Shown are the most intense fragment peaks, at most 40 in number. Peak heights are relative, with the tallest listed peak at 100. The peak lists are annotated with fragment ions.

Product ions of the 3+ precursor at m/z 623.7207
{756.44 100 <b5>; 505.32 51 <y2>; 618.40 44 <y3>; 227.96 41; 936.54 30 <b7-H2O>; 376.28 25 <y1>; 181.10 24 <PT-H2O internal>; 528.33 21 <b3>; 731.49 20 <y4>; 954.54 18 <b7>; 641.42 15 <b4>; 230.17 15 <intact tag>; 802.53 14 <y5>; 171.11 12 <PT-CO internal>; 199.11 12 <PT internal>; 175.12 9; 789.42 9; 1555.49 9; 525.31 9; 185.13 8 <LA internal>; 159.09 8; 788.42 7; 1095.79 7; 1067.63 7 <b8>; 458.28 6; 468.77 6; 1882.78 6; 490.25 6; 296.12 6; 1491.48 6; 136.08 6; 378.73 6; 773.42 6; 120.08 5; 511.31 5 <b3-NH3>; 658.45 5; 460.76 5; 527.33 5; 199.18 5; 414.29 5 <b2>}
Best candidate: (+229.16)-ALNLN(+0.98)PTLALIEK(+229.16) (confidence 99%)
Modified residues: a TMT 6/10/11-plex tag on the N-terminus, deamidation on N5 and a TMT 6/10/11-plex tag on K13 | Molecular formula: C80[13C]8H151N17[15N]2O24 | Intensity explained: 71% | Backbone bonds with an ion: 10 of 12 | Measured neutral mass: 1868.140 Da

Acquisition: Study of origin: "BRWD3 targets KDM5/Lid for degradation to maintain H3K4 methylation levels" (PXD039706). The sample analysed here came from Drosophila melanogaster. Experimental condition: material: embryos; time: 18-24 h after egg laying; extract: anti-HA immunoprecipitation; mixed conditions: BRWD3-HA IP and Oregon-R control IP, 3 replicates each. The digesting enzyme was trypsin. The instrument in this experiment was Orbitrap Fusion; ions were fragmented by HCD.